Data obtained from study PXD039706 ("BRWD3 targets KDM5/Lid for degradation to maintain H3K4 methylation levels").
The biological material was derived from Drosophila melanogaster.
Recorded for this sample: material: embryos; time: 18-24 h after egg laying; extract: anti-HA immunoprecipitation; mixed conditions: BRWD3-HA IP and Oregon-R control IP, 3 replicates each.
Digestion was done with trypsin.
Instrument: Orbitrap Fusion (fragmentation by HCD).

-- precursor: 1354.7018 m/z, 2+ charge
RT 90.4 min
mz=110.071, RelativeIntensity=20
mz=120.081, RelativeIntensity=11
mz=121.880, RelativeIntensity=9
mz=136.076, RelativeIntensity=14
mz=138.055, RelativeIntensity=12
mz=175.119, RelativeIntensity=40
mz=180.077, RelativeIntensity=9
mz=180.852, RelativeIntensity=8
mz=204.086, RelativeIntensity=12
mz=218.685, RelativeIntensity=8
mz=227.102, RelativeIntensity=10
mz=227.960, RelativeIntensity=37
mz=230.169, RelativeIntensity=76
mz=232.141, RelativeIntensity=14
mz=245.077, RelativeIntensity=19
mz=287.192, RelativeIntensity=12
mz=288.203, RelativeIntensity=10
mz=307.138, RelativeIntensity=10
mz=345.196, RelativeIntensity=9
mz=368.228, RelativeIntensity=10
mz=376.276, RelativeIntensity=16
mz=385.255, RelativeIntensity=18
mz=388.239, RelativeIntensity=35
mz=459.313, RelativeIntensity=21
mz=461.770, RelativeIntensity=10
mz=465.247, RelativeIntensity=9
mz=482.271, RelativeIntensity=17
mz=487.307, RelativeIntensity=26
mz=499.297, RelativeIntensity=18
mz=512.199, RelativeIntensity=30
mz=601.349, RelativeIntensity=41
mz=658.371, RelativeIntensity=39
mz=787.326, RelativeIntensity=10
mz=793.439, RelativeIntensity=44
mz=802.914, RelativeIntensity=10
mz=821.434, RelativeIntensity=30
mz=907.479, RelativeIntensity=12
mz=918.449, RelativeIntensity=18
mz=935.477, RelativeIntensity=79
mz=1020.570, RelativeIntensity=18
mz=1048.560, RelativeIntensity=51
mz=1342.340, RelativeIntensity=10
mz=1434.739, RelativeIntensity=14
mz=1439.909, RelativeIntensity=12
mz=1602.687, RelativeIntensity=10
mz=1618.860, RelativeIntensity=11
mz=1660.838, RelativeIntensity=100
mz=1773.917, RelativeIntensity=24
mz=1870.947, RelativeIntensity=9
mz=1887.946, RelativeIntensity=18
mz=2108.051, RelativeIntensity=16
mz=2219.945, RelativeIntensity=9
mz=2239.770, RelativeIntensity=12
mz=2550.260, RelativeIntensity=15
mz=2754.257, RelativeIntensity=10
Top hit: (tmt)-GTVNGYNLPEEYANTLMINPLR (near certain, 99%)
Mods: a TMT 6/10/11-plex tag on the N-terminus; Molecular formula: C117[13C]4H191N30[15N]O37S; Calculated mass: 2707.3842 Da; Matched intensity: 70%; Bond coverage: 13 of 21; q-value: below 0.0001; Source protein: EG:8D8.1 protein (fs(1)N, O76904); Position in protein: 1457-1478; Neutral mass: 2707.389 Da; Stretches of unproven order: P9-E10, E11-I18
Annotation:
mz=110.071, RelativeIntensity=20, id=n/a
mz=120.081, RelativeIntensity=11, id=n/a
mz=121.880, RelativeIntensity=9, id=n/a
mz=136.076, RelativeIntensity=14, id=immonium Y
mz=138.055, RelativeIntensity=12, id=n/a
mz=175.119, RelativeIntensity=40, id=y1
mz=180.077, RelativeIntensity=9, id=n/a
mz=180.852, RelativeIntensity=8, id=n/a
mz=204.086, RelativeIntensity=12, id=n/a
mz=218.685, RelativeIntensity=8, id=n/a
mz=227.102, RelativeIntensity=10, id=int PE
mz=227.960, RelativeIntensity=37, id=n/a
mz=230.169, RelativeIntensity=76, id=whole tag
mz=232.141, RelativeIntensity=14, id=n/a
mz=245.077, RelativeIntensity=19, id=n/a
mz=287.192, RelativeIntensity=12, id=b1
mz=288.203, RelativeIntensity=10, id=y2
mz=307.138, RelativeIntensity=10, id=n/a
mz=345.196, RelativeIntensity=9, id=n/a
mz=368.228, RelativeIntensity=10, id=y3-NH3
mz=376.276, RelativeIntensity=16, id=n/a
mz=385.255, RelativeIntensity=18, id=y3
mz=388.239, RelativeIntensity=35, id=b2
mz=459.313, RelativeIntensity=21, id=a3
mz=461.770, RelativeIntensity=10, id=n/a
mz=465.247, RelativeIntensity=9, id=n/a
mz=482.271, RelativeIntensity=17, id=y4-NH3
mz=487.307, RelativeIntensity=26, id=b3
mz=499.297, RelativeIntensity=18, id=y4
mz=512.199, RelativeIntensity=30, id=n/a
mz=601.349, RelativeIntensity=41, id=b4
mz=658.371, RelativeIntensity=39, id=b5
mz=787.326, RelativeIntensity=10, id=n/a
mz=793.439, RelativeIntensity=44, id=a6
mz=802.914, RelativeIntensity=10, id=n/a
mz=821.434, RelativeIntensity=30, id=b6
mz=907.479, RelativeIntensity=12, id=a7
mz=918.449, RelativeIntensity=18, id=b7-NH3
mz=935.477, RelativeIntensity=79, id=b7
mz=1020.570, RelativeIntensity=18, id=a8
mz=1048.560, RelativeIntensity=51, id=b8
mz=1342.340, RelativeIntensity=10, id=n/a
mz=1434.739, RelativeIntensity=14, id=y12
mz=1439.909, RelativeIntensity=12, id=n/a
mz=1602.687, RelativeIntensity=10, id=n/a
mz=1618.860, RelativeIntensity=11, id=n/a
mz=1660.838, RelativeIntensity=100, id=y14
mz=1773.917, RelativeIntensity=24, id=y15
mz=1870.947, RelativeIntensity=9, id=y16-NH3
mz=1887.946, RelativeIntensity=18, id=y16
mz=2108.051, RelativeIntensity=16, id=y18
mz=2219.945, RelativeIntensity=9, id=n/a
mz=2239.770, RelativeIntensity=12, id=n/a
mz=2550.260, RelativeIntensity=15, id=n/a
mz=2754.257, RelativeIntensity=10, id=n/a